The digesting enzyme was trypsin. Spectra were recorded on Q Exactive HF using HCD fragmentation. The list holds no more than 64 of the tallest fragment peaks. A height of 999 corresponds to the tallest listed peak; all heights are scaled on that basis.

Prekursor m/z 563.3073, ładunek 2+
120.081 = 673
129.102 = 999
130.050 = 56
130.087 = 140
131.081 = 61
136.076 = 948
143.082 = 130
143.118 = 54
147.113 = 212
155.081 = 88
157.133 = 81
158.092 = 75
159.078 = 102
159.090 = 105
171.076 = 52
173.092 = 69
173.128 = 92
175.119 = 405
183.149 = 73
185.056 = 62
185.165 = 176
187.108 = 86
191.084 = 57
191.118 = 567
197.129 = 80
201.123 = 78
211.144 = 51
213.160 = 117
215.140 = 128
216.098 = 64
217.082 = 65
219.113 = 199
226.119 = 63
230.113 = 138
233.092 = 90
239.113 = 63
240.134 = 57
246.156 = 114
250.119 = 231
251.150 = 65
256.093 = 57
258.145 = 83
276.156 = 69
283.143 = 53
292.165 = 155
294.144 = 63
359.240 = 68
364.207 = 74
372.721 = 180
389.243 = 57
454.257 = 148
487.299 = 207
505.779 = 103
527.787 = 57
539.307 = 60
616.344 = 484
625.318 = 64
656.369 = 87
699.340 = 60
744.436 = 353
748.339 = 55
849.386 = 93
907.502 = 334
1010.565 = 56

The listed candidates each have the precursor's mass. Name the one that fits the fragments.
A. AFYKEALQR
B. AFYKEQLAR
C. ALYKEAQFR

Option B. The matched b and y ions number 9 for A, 11 for B and 2 for C.

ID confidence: 0.99
Matched peaks:
* 136.076 = immonium Y
* 120.081 = immonium F
* 191.118 = a2
* 616.344 = y5
* 175.119 = y1
* 744.436 = y6
* 907.502 = y7
* 487.299 = y4
* 219.113 = b2
* 372.721 = y6(2+)
* 292.165 = YK internal
* 454.257 = y7(2+)
* 246.156 = y2
* 258.145 = KE internal
* 158.092 = y1-17
* 364.207 = y6-17(2+)
* 359.240 = y3
* 527.787 = y8(2+)
* 240.134 = KE-18 internal